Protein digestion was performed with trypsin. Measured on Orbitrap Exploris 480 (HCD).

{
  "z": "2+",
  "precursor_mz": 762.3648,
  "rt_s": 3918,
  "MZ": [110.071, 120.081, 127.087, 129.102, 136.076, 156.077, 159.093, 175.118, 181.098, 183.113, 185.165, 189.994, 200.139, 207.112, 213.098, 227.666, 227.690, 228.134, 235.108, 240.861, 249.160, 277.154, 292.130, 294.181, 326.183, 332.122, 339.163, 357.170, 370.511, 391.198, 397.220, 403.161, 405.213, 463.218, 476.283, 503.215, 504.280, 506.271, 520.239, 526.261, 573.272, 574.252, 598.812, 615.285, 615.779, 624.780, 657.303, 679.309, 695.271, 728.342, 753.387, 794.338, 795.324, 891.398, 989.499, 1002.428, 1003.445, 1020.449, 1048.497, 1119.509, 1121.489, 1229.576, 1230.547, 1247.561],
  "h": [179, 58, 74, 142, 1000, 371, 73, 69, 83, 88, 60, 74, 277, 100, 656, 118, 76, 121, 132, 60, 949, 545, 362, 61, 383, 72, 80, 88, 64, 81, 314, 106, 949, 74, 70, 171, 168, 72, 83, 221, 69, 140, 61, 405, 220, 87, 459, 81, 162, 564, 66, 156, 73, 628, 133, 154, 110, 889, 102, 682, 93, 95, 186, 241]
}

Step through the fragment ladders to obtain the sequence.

The precursor, m/z 762.3648 with charge state 2+, has neutral mass 1522.715 Da.

y series read C-terminus first; origin at water plus a proton (19.018):
y1 156.077: +137.059 = H
y2 213.098: +57.021 = G
y3 326.183: +113.085 = L/I
y4 397.220: +71.037 = A
y5 526.261: +129.041 = E
y6 657.303: +131.042 = M
y7 728.342: +71.039 = A
y8 891.398: +163.056 = Y
y9 1020.449: +129.051 = E
y10 1119.509: +99.060 = V
y11 1247.561: +128.052 = Q
Delta (MH+ - last y): 276.16 = a gap that may be L/I + Y (this step gives no order)

b series, reading in from the N-terminus, initial value a proton (1.007):
b2 277.154: +276.147 = a gap that may be L/I + Y (this step gives no order)
b3 405.213: +128.059 = Q
b4 504.280: +99.067 = V

Together the steps give {276.147}QVEYAMEALGH, with each open stretch written as its mass. Any L could be I.

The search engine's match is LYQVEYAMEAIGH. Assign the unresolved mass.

276.147 = LY (calculated 276.147)
The whole peptide comes to 1522.713 Da, against 1522.715 measured.

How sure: 99%
Annotation: 156.077 [y1], 213.098 [y2], 326.183 [y3], 397.220 [y4], 526.261 [y5], 657.303 [y6], 728.342 [y7], 891.398 [y8], 1020.449 [y9], 1119.509 [y10], 1247.561 [y11], 277.154 [b2], 405.213 [b3], 504.280 [b4], 1002.428 [y9-H2O], 1229.576 [y11-H2O], 1230.547 [y11-NH3], 615.285 [y11-H2O 2+], 615.779 [y11-NH3 2+], 249.160 [a2], 476.283 [a4], 200.139 [internal-QV-CO], 207.112 [internal-YA-CO], 228.134 [internal-QV], 235.108 [internal-YA], 292.130 [internal-YQ], 391.198 [internal-YQV], 403.161 [internal-AMEA], 463.218 [internal-VEYA], 520.239 [internal-YQVE], 110.071 [imm. H], 136.076 [imm. Y]